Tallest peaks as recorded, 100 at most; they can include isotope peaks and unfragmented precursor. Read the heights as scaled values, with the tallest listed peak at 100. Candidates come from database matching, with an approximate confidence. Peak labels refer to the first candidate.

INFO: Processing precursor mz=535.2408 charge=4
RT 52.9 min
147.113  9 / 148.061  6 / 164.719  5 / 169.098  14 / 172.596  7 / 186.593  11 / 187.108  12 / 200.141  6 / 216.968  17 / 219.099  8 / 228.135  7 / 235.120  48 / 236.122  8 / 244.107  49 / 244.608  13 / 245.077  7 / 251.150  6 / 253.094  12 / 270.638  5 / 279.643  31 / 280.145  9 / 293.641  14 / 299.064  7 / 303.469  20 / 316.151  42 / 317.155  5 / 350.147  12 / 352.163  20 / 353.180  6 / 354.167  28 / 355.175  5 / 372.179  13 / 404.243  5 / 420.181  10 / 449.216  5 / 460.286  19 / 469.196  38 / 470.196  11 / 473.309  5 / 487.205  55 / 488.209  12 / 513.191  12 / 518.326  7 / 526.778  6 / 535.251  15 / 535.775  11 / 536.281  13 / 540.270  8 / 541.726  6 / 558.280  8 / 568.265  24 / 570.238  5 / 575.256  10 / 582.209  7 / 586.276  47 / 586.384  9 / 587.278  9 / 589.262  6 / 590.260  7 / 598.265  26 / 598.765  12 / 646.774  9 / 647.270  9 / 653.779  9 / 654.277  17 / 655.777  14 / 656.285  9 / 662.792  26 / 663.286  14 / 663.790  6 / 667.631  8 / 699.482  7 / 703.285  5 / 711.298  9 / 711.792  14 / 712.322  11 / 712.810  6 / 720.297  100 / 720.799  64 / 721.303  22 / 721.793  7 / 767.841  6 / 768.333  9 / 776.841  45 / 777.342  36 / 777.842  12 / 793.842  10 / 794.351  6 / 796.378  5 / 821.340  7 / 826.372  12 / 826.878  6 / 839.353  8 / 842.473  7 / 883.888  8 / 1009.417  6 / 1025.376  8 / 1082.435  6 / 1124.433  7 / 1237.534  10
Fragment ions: y1 148.061, b3^2 186.593, y2 219.099, b2 235.120, b2 M+1 236.122, b4^2 244.107, b4^2 M+1 244.608, b5^2 293.641, y3 316.151, y3 M+1 317.155, internal PHD 350.147, internal HDV 352.163, b3-H2O 354.167, b3 372.179, internal PHDV 449.216, b4-H2O 469.196, b4-H2O M+1 470.196, b4 487.205, b4 M+1 488.209, a5 558.280, b5-H2O 568.265, b15^3 575.256, b5 586.276, b5 M+1 587.278, b7-H2O 796.378, y8-H2O 821.340, y8 839.353, y10 1082.435
Proposed peptides:
1. HPHDVIDELNEGSIEVPAE, carrying a potassium ion in place of a proton (+37.956 Da) at an undetermined site: 0.90
From protein: Large ribosomal subunit protein uL11 (RpL12, Q4V5X9)
Taxon: Drosophila melanogaster
Precursor neutral mass: 2136.934 Da

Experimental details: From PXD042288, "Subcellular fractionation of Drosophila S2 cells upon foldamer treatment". The material is from Drosophila melanogaster. Experimental condition: material: cultured cells; medium: Schneider's Drosophila medium; time: 48 h. The proteins were cleaved with trypsin. Setup: Q Exactive HF, HCD.